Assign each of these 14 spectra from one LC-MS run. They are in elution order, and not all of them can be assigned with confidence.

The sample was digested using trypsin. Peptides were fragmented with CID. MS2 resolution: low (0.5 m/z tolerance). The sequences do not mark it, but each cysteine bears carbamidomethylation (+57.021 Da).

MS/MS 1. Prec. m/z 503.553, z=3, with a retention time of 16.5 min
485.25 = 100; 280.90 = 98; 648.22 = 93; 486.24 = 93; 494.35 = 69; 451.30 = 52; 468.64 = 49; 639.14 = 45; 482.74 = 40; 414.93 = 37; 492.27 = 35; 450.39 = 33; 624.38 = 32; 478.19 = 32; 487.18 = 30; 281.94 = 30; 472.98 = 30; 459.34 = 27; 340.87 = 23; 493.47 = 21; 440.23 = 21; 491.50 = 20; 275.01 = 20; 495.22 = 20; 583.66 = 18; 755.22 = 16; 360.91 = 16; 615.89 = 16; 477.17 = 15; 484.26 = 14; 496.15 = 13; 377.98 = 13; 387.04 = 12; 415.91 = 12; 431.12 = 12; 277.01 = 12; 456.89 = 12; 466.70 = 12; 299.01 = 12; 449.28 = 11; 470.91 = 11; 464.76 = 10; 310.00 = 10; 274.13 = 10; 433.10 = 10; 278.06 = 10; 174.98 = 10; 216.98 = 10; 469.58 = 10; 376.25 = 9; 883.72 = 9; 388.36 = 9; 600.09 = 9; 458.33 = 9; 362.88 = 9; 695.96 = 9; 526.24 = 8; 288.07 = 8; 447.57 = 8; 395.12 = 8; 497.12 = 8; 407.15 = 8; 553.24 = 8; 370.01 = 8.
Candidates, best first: {"NM(+15.99)NHIQSDNEYK": 0.90}
Chemical formula: C61H93N19O24S
Bonds covered: 5 of 11
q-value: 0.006
Stretches of unproven order: N1-M2, H4-Q6, S7-D8, N9-E10, Y11-K12
Ions assigned:
ion	m/z
y10^2	624.38
y6	755.22
b6^2 or y6^2	377.98
y2	310.00
b3	376.25
y4	553.24
y6-NH3^2	370.01

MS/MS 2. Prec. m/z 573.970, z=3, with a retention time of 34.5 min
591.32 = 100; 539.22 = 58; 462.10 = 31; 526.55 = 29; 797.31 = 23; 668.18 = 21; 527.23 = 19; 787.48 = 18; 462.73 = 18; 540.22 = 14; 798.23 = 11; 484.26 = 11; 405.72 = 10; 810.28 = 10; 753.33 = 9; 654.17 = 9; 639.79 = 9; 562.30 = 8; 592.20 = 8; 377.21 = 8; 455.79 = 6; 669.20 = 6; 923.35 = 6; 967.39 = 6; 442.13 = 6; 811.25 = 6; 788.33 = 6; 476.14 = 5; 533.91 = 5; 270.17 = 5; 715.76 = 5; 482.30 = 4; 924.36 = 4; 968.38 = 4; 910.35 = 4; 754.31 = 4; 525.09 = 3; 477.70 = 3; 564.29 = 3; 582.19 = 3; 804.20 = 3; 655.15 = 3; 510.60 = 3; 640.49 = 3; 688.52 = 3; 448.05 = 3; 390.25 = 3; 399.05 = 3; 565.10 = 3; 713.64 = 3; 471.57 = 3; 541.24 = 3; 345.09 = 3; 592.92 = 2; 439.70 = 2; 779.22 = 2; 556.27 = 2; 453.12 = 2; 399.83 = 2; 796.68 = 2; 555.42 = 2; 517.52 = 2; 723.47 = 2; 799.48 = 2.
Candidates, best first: {"RAPAEEVGIEEPPPTK": 0.99}
Chemical formula: C75H122N20O26
Bonds covered: 9 of 15
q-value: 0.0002
Stretches of unproven order: R1-E6, P14-T15
Ions assigned:
ion	m/z
b11^2	591.32
y5	539.22
b9^2	462.10
b10^2	526.55
y7	797.31
y6	668.18
b15^2	787.48
y5 iso1	540.22
y7 iso1	798.23
y9^2	484.26
b8^2	405.72
b8	810.28
b7	753.33
b6	654.17
b12^2	639.79
b7^2	377.21
y8^2	455.79
y6 iso1	669.20
b9	923.35
y9	967.39
y4	442.13
b8 iso1	811.25
b9 iso1	924.36
y9 iso1	968.38
y8	910.35
b7 iso1	754.31
b6 iso1	655.15
y3	345.09

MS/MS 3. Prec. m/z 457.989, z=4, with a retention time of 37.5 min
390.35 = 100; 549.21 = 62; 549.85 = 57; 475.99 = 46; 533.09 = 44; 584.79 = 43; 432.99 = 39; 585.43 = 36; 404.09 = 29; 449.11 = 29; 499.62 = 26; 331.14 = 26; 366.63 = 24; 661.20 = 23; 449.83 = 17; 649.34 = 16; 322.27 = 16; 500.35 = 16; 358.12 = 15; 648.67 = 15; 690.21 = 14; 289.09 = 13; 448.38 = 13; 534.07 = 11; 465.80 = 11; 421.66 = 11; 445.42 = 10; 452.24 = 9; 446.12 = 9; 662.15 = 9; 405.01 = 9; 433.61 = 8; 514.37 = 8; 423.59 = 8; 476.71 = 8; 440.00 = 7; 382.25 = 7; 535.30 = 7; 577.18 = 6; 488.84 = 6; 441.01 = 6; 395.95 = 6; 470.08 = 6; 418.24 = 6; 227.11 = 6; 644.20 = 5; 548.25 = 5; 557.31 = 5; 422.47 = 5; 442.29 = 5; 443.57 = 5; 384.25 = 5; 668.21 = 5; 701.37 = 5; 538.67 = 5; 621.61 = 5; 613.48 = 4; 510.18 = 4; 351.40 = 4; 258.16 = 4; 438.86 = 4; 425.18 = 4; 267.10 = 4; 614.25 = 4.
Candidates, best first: {"RHILIYSDVAQEDGGR": 0.90}
Chemical formula: C78H125N25O26
Bonds covered: 6 of 15
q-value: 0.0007
Stretches of unproven order: R1-D8, G14-R16
Ions assigned:
ion	m/z
b10^3	390.35
b9^2	549.21
b12^3	475.99
y5	533.09
b10^2	584.79
b11^3	432.99
y4	404.09
b8^2	499.62
y6^2	331.14
y7^2 or b9^3	366.63
y6	661.20
b11^2	648.67
y3	289.09
y5 iso1	534.07
y6 iso1	662.15
y4 iso1	405.01

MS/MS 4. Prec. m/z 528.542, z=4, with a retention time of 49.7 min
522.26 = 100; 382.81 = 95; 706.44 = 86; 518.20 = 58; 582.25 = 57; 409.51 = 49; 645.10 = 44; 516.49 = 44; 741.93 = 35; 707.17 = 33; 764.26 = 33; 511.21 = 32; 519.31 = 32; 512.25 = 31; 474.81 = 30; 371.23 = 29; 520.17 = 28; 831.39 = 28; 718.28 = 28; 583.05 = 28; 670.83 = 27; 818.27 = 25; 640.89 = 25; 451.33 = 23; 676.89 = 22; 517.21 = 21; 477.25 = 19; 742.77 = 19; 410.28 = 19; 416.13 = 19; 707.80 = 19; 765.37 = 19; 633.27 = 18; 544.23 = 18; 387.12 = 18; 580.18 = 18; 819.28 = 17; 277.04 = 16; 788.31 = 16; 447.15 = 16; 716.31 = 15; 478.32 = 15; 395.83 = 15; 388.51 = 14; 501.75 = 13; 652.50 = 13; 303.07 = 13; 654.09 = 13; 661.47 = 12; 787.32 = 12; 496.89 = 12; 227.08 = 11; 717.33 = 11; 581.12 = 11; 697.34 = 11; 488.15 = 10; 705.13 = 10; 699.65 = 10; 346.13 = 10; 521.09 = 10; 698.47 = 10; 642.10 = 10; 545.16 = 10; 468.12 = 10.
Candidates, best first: {"YKEAIGQGTPIPDLPEVKR": 0.90}
Chemical formula: C95H155N25O29
Bonds covered: 2 of 18
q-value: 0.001
Stretches of unproven order: Y1-Q7, G8-T9, P10-R19
Ions assigned:
ion	m/z
y10^2	582.25
b9^2	474.81
b7^2	395.83
y2 or b5^2	303.07
y12^2	661.47

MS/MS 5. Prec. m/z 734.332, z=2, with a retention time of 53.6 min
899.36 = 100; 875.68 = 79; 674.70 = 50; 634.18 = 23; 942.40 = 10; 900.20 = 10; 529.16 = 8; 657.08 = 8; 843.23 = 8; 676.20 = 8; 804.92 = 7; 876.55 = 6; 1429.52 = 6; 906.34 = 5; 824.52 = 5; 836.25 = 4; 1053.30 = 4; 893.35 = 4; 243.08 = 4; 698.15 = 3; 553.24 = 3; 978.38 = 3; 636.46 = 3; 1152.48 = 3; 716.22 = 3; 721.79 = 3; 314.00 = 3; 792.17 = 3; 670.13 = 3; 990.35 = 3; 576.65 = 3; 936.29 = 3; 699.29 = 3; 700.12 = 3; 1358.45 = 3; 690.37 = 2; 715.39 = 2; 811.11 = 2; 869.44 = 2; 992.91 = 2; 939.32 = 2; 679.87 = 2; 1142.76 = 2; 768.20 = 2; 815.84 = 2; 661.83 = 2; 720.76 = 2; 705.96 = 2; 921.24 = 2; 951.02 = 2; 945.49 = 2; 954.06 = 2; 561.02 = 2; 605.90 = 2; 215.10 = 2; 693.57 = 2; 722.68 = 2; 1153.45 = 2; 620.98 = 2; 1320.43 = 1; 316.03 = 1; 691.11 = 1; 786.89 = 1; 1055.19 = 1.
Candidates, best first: {"WEVM(+15.99)TEFPQER": 0.90}
Chemical formula: C65H94N16O21S
Bonds covered: 5 of 10
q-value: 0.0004
Stretches of unproven order: W1-E2, T5-E6, P8-R11
Ions assigned:
ion	m/z
y4	529.16
y5	676.20
y7	906.34
y8	1053.30
y9	1152.48
b6	792.17
y9^2	576.65
b7	939.32
b7-H2O	921.24
y9 iso1	1153.45
b2	316.03

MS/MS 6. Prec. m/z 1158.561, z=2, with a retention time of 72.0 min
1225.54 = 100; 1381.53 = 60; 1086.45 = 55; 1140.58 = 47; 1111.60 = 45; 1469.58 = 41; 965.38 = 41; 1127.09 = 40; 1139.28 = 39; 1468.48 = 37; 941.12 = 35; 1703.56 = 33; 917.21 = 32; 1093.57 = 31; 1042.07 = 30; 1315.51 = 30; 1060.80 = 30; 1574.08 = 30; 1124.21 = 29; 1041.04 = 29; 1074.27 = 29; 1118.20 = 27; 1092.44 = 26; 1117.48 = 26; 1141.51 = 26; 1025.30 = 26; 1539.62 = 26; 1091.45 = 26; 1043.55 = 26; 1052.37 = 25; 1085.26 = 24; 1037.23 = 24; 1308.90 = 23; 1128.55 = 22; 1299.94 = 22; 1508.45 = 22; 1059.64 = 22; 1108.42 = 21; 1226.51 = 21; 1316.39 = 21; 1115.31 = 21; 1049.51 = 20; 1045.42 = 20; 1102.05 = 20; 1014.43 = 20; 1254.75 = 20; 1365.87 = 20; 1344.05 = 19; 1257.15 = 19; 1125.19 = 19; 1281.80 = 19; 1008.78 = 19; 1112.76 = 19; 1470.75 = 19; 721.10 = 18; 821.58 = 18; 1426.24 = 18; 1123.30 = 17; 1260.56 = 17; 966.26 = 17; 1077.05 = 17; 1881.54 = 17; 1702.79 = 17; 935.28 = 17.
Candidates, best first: {"VQITGDYASGVTVEDFEVVCK": 0.90}
Chemical formula: C101H158N24O36S
Bonds covered: 7 of 20
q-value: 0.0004
Stretches of unproven order: V1-D6, G10-V11, E14-K21
Ions assigned:
ion	m/z
y10	1225.54
y12	1381.53
y13 iso1	1469.58
y13	1468.48
b9-H2O	917.21
y9	1124.21
b11-NH3	1074.27
y8	1025.30
y14	1539.62
b11	1091.45
y10 iso1	1226.51
y9 iso1	1125.19
y15	1702.79
b9	935.28

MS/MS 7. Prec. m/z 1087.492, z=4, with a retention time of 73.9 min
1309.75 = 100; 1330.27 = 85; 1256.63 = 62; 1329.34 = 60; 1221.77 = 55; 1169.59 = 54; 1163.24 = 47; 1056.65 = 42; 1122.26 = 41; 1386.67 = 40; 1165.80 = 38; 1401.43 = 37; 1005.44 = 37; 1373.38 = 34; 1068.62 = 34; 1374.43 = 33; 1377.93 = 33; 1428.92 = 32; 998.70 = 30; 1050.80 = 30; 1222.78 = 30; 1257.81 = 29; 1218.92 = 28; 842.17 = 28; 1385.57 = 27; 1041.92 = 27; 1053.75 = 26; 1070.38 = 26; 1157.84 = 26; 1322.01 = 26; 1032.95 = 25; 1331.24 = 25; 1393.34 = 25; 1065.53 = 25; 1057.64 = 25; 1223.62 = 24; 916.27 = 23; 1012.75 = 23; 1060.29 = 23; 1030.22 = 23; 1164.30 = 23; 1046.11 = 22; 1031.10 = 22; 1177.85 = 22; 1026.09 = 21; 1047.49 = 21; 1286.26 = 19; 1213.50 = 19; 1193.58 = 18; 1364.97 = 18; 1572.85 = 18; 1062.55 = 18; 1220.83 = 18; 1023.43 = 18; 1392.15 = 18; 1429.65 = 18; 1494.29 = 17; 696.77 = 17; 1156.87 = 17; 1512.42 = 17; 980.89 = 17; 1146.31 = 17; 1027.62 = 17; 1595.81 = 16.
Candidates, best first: {"NLHMEQAPVDLDQPTSSFHVGTCFANAESGTYFDGTGFAK": 0.90}
Chemical formula: C190H276N50O64S2
Bonds covered: 9 of 39
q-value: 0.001
Stretches of unproven order: N1-Q13, P14-T15, S17-V20, G21-A25, N26-S29, G30-T31, F33-D34, G35-K40
Ions assigned:
ion	m/z
b34^3	1256.63
y25^2	1329.34
y11	1163.24
y9	1005.44
y27^2	1428.92
y20^2	1050.80
y8	842.17
y11 iso1	1164.30
y24^2	1286.26
b25^2	1392.15
y11-NH3	1146.31

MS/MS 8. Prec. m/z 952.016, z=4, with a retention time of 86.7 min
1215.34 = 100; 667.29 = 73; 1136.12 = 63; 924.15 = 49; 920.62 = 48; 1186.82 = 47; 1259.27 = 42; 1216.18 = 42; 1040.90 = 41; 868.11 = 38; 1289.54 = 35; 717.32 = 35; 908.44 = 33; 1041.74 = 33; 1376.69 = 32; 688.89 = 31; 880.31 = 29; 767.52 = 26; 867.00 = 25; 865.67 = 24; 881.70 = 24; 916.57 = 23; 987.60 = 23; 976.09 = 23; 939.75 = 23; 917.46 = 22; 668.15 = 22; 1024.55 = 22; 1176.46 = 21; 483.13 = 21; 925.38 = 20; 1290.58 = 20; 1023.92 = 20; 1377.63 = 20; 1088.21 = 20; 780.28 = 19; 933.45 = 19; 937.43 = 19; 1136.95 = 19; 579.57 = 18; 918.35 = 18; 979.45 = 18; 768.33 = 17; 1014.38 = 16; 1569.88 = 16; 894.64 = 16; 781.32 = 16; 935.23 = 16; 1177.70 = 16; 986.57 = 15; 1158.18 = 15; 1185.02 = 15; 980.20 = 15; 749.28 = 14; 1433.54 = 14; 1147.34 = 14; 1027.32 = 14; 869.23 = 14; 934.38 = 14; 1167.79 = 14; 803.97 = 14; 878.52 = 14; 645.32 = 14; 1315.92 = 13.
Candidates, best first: {"LPPGVDPAAVTSALSPEGVLSIQATPASAQAQLPSPPAAK": 0.90}
Chemical formula: C169H278N44O55
Bonds covered: 12 of 39
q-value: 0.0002
Stretches of unproven order: L1-A13, P16-V19, L20-S21, I22-A24, P26-Q30, P34-S35, P36-K40
Ions assigned:
ion	m/z
y25^2	1215.34
y7	667.29
b24^2	1136.12
y19^2	924.15
b25^2	1186.82
b14	1289.54
y15^2	717.32
y9	908.44
b15	1376.69
b15^2	688.89
y7 iso1	668.15
y21^2	1024.55
b13	1176.46
y5	483.13
b14 iso1	1290.58
b15 iso1	1377.63
y8	780.28
y10	979.45
b33^2	1569.88
y15	1433.54

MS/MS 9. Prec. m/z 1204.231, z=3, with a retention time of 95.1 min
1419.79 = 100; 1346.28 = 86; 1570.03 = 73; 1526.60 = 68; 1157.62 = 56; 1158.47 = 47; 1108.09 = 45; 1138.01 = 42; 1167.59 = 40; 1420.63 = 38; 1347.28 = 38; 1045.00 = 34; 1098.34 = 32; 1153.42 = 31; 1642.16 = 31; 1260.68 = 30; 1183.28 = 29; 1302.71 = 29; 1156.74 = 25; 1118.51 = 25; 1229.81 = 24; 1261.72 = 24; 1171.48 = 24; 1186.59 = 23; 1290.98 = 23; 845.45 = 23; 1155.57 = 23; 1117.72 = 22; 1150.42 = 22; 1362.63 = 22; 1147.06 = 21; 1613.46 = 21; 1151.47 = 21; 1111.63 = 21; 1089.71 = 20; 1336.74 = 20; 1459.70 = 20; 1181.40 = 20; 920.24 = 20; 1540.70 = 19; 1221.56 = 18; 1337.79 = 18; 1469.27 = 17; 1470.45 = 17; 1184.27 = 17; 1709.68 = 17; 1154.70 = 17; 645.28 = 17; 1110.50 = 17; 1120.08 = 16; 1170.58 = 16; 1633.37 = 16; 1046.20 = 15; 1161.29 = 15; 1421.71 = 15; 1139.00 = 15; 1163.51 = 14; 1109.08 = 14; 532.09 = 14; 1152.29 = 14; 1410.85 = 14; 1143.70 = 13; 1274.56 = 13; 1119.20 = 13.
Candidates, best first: {"AGAEGSSNVFSM(+15.99)FDQTQIQEFKEAFTVIDQNR": 0.90}
Chemical formula: C156H236N42O55S
Bonds covered: 13 of 31
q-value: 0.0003
Stretches of unproven order: A1-A3, S7-N8, S11-F13, Q15-E23, A24-F25, T26-V27, D29-R32
Ions assigned:
ion	m/z
y23^2	1419.79
y22^2	1346.28
y26^2	1570.03
y25^2 or b15-H2O	1526.60
y29^3	1138.01
y18^2	1098.34
y28^2	1642.16
y21^2 or y11-H2O	1302.71
y7	845.45
y19^2	1155.57
y27^2	1613.46
b10	920.24
b28^2	1540.70
y24^2	1469.27
y5	645.28
y23-H2O^2	1410.85
b23^2	1274.56

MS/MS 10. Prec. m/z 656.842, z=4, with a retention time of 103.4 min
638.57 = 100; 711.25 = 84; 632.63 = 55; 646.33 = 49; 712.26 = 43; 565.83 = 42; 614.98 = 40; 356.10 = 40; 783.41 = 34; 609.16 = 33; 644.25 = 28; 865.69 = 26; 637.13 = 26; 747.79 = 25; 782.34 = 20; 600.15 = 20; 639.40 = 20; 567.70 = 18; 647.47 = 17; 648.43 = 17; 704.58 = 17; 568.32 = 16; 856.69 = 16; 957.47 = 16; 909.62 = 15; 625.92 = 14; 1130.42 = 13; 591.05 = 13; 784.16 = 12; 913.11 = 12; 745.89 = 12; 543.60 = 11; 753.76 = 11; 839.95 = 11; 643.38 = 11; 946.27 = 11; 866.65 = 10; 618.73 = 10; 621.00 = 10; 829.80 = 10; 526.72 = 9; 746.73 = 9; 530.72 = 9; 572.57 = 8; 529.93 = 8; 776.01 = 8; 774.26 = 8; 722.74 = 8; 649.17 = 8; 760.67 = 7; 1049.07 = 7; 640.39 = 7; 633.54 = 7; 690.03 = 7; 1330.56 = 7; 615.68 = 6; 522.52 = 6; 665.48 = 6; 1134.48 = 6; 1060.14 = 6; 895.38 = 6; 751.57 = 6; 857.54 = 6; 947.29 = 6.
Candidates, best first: {"FGEGLLEAELASLCPAAIAPYYLR": 0.90}
Chemical formula: C121H186N28O35S
Bonds covered: 10 of 23
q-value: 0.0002
Stretches of unproven order: F1-E9, P15-A16, P20-R24
Ions assigned:
ion	m/z
y5	711.25
y5 iso1	712.26
b11^2	565.83
y5^2	356.10
y14^2	783.41
b12^2	609.16
b17^2	865.69
y13^2	747.79
y6	782.34
y12^2	704.58
b17-H2O^2	856.69
b19^2	957.47
b11	1130.42
b18-H2O^2	913.11
b14^2	745.89
y15^2	839.95
b9	946.27
b16^2	829.80
b13	1330.56
y10	1134.48
b9 iso1	947.29

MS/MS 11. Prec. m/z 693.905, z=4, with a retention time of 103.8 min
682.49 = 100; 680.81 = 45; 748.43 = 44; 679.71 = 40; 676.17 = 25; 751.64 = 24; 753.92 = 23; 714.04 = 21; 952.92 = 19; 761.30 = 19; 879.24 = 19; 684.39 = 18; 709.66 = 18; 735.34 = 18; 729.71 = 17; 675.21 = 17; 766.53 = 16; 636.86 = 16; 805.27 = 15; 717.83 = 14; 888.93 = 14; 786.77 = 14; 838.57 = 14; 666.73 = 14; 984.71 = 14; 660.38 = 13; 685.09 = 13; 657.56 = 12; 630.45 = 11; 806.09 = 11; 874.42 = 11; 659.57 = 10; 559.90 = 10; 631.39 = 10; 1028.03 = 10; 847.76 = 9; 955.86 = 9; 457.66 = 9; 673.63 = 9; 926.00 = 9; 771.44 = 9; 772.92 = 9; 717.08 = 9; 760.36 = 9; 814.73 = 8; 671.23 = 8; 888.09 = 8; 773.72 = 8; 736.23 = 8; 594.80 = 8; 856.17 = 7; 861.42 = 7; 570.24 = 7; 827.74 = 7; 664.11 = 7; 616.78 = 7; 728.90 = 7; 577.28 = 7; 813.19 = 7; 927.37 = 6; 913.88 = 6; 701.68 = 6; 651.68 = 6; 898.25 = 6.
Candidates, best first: {"IKDVIPQGAINELTALVLVNTIYFK": 0.90}
Chemical formula: C130H214N30O36
Bonds covered: 4 of 24
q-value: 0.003
Stretches of unproven order: I1-A9, I10-E12, L13-N20, I22-K25
Ions assigned:
ion	m/z
y12-H2O^2	682.49
y13^2	748.43
y16^2	926.00
y5	671.23
y4	570.24

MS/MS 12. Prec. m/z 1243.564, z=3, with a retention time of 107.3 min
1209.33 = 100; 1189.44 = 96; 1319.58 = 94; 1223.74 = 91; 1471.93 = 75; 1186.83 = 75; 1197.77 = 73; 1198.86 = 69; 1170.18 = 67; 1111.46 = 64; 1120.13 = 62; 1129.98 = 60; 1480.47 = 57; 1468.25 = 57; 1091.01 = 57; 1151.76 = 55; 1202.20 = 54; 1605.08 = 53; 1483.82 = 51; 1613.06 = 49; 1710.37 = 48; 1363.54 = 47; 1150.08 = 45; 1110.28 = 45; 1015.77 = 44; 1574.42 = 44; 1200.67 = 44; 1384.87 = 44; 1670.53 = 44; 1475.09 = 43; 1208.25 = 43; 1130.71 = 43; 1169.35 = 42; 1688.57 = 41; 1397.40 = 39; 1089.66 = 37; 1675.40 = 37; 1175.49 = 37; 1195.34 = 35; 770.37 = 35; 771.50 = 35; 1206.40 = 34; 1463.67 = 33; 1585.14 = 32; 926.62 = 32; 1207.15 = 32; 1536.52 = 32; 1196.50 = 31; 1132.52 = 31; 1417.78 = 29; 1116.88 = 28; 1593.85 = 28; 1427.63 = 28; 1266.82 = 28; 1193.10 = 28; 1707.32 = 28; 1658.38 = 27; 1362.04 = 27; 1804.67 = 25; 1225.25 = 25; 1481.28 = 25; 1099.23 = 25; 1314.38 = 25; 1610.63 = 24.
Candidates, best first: {"FMLNGALTIGTM(+15.99)DGANVEMAEEAGEENFFIFGMR": 0.25, "FM(+15.99)LNGALTIGTMDGANVEMAEEAGEENFFIFGMR": 0.25, "FMLNGALTIGTMDGANVEM(+15.99)AEEAGEENFFIFGMR": 0.05}
Localization is not certain.
Ions assigned for the first candidate:
ion	m/z
b28^2	1480.47
y25^2	1384.87
y6	770.37
b18^2	926.62
y12	1417.78
b12	1266.82
b30^2	1610.63

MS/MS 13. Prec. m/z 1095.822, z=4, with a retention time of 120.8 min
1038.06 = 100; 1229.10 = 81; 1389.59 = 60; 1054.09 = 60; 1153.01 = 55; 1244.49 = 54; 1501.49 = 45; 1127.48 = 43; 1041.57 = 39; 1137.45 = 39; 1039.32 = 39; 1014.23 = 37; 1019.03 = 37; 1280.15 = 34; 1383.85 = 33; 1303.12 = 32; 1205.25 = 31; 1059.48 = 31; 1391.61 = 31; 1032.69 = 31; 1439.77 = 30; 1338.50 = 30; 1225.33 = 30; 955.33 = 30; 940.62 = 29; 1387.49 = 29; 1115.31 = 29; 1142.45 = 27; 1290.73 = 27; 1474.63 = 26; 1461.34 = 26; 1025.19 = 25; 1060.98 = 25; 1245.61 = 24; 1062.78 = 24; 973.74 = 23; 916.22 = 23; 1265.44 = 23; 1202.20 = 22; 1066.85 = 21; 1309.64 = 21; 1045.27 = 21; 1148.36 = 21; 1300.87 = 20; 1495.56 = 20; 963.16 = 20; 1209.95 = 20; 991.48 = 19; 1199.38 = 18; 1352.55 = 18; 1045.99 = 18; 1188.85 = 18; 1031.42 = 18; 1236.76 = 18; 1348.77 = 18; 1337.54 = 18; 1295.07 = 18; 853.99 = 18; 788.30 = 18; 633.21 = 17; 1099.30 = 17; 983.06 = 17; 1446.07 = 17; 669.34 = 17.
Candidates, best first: {"LTPFILGALIAMYEHKIFVQGIMWDINSFDQWGVELGK": 0.90}
Chemical formula: C208H311N47O53S2
Bonds covered: 7 of 37
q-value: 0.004
Stretches of unproven order: L1-T2, P3-I22, M23-W24, D25-I26, S28-F29, D30-Q31, W32-K38
Ions assigned:
ion	m/z
b22^2	1229.10
y36^3	1389.59
b26^2	1501.49
b24^2	1387.49
y13-H2O	1474.63
y11	1265.44
y16^2	963.16
y9	1031.42
y7	788.30

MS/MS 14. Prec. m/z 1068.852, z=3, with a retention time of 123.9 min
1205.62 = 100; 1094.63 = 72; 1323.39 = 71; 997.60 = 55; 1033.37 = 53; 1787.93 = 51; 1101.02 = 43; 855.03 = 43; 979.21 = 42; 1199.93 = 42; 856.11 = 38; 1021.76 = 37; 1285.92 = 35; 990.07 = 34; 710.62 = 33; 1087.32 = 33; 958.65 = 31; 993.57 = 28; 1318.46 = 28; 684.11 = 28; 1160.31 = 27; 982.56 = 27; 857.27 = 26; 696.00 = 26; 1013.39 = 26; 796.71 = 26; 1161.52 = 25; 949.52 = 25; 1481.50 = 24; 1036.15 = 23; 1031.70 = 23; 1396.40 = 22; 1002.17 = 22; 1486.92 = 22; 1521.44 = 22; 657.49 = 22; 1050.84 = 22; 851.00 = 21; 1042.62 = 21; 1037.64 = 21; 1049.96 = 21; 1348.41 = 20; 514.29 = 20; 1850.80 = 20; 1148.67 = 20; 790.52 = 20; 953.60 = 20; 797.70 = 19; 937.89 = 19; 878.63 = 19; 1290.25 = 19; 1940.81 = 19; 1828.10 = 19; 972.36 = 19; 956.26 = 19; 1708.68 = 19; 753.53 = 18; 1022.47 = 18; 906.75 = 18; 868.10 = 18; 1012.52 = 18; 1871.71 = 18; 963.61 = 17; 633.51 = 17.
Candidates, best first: {"DNTDNPDLSILWIDPDDFPLLVAYWEK": 0.90}
Chemical formula: C149H214N32O47
Bonds covered: 6 of 26
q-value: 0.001
Stretches of unproven order: D1-N5, P6-S9, I10-D14, P15-D17, F18-P19, V22-K27
Ions assigned:
ion	m/z
b21^2	1205.62
y22^2	1323.39
y8	1021.76
y13^2	796.71
b9	972.36
y10^2	633.51